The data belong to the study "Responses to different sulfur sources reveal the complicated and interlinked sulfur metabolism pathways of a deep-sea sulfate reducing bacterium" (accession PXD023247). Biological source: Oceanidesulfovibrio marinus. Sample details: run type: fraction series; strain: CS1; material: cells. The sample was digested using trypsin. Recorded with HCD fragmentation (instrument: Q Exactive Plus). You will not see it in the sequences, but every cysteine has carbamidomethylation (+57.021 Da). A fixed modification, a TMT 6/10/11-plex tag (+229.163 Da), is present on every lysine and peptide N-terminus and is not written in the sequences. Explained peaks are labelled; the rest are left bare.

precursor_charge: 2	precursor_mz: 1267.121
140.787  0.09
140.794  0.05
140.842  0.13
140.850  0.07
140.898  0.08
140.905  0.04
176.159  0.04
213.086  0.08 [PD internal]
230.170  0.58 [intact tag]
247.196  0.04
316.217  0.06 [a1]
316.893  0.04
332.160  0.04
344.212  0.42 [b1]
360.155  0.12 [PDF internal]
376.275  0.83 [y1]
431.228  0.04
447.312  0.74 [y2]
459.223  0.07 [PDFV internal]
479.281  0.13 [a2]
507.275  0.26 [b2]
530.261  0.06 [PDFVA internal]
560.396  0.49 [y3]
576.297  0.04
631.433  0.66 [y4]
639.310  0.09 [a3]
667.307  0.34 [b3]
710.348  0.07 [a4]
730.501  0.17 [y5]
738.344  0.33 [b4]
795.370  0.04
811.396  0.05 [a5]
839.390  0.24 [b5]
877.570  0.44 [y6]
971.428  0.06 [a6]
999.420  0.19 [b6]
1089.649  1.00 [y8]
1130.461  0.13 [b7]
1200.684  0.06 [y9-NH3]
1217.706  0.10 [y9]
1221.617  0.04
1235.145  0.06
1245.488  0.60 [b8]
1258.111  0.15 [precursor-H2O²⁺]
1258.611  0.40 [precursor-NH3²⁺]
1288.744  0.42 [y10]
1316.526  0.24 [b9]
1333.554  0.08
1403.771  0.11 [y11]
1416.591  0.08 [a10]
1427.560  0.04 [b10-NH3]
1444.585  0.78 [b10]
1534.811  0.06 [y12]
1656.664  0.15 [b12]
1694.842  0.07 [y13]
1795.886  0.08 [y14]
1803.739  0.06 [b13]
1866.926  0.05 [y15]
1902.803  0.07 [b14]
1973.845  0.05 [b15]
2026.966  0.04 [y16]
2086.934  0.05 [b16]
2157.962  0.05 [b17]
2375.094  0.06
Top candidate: NYCATCMDAQPDFVALAK (prob. 99%)
Modified residues: only the fixed ones
Chemical formula: C104[13C]8H175N25[15N]2O33S3
Calculated mass: 2532.2217 Da
Explained intensity: 92%
Backbone bonds with an ion: 16 of 17
Source protein: Acetolactate synthase (ilvB, A0A6P1ZJL3)
Location: 497-514
Species: Oceanidesulfovibrio marinus
Measured neutral mass: 2532.227 Da
Order not fixed by the main ion series: P11-D12